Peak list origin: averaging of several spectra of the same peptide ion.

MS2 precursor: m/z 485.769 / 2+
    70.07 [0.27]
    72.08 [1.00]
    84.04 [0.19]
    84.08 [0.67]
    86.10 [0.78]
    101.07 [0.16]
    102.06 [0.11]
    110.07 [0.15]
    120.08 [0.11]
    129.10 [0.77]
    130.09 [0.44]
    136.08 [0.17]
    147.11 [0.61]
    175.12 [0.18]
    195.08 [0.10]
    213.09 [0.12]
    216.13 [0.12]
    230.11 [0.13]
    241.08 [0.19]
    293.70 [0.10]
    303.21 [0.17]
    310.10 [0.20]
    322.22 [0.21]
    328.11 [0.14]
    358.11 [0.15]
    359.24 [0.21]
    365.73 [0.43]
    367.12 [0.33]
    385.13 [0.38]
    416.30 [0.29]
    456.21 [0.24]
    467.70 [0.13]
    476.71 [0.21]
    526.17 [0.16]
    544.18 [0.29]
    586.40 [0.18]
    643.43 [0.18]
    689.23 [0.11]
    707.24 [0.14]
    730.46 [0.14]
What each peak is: 72.08 is imm(V), 84.04 is a1, 84.08 is imm(K-NH3), 86.10 is imm(L/I), 102.06 is imm(E), 129.10 is y1-H2O, 130.09 is y1-NH3, 147.11 is y1, 213.09 is a2, 241.08 is b2, 293.70 is y5^2, 303.21 is y2, 310.10 is b3-H2O, 322.22 is y6^2, 328.11 is b3, 365.73 is y7^2, 367.12 is b4-H2O, 385.13 is b4, 416.30 is y3, 586.40 is y5, 643.43 is y6, 730.46 is y7
Top hit: Q[Gln->pyro-Glu]ESGVALRK, probability 0.99
Chemical formula: C41H71N13O14
Bonds covered: 6 of 8
Organism: Escherichia coli
Residues the ladder does not order: Q1-E2, V5-A6

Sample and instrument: Material from Escherichia coli was analysed. These are HCD spectra.